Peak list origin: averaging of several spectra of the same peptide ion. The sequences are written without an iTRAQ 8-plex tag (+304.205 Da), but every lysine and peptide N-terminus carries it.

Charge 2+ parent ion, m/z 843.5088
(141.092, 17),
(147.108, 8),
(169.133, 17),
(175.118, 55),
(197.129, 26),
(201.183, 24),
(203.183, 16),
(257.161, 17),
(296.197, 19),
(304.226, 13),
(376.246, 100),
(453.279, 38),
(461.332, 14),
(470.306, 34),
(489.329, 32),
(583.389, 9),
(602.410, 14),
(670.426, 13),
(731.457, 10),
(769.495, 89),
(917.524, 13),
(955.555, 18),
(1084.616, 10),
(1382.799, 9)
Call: ALLEADVSLPVVR (0.99)
Mods: only the fixed ones | Theoretical neutral mass: 1685.0030 Da | Intensity explained: 86% | Protein: Signal recognition particle subunit SRP54, chloroplastic (FFC, P37107) | Protein positions: 113-125 | Order taken from the database: A5-D6, P10-V12
Explained peaks: 376.246 = b1, 769.495 = y7, 175.118 = y1, 453.279 = y4-NH3, 470.306 = y4, 489.329 = b2, 197.129 = internal PV, 296.197 = internal PVV, 955.555 = y9, 257.161 = y2-NH3, 169.133 = internal PV-CO, 602.410 = b3, 461.332 = a2, 917.524 = b6, 670.426 = y6, 731.457 = b4, 1084.616 = y10, 583.389 = y5

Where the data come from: Origin (species): Arabidopsis thaliana. Ions fragmented via HCD.